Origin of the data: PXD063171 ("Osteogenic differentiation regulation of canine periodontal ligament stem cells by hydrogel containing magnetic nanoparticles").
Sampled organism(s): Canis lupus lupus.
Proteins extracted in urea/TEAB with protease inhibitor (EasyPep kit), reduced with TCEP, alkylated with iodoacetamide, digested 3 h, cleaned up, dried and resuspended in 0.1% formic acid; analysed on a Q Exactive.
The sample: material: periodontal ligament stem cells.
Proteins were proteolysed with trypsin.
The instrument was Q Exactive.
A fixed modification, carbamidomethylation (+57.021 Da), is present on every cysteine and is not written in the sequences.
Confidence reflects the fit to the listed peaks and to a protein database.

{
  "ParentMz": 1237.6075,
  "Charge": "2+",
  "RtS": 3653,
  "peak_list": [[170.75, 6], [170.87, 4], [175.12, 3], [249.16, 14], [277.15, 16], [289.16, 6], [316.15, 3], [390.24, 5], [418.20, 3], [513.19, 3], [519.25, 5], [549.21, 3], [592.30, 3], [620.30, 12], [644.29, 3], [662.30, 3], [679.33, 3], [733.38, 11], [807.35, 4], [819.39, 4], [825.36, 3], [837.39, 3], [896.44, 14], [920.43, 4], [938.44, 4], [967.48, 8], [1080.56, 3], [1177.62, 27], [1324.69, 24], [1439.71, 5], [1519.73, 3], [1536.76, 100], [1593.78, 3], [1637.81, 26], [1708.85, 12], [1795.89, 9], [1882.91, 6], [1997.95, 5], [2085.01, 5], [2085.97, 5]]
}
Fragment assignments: 175.12 [y1], 249.16 [a2], 277.15 [b2], 289.16 [y2], 316.15 [internal LSD], 390.24 [b3], 418.20 [y3], 519.25 [y4], 592.30 [b5], 620.30 [y5], 679.33 [b6], 733.38 [y6], 819.39 [b8-18], 837.39 [b8], 896.44 [y7], 920.43 [b9-18], 938.44 [b9], 967.48 [y8], 1080.56 [y9], 1177.62 [y10], 1324.69 [y11], 1439.71 [y12], 1519.73 [y13-17], 1536.76 [y13], 1637.81 [y14], 1708.85 [y15], 1795.89 [y16], 1882.91 [y17], 1997.95 [y18]
Suggested sequence: YILSDSSATPDFPLAYLTTENR
Reliability: secure
Mods: none; Molecular formula: C111H168N26O38; Theoretical neutral mass: 2473.2013 Da; Precursor mass error: -0.3 ppm; Matched intensity: 90%; Bonds covered: 20 of 21; Source protein: Carnitine O-palmitoyltransferase 2, mitochondrial (CPT2, A0A8C0PW96); Protein's organism: Canis lupus; Measured neutral mass: 2473.200 Da; Order not fixed by the main ion series: Y1-I2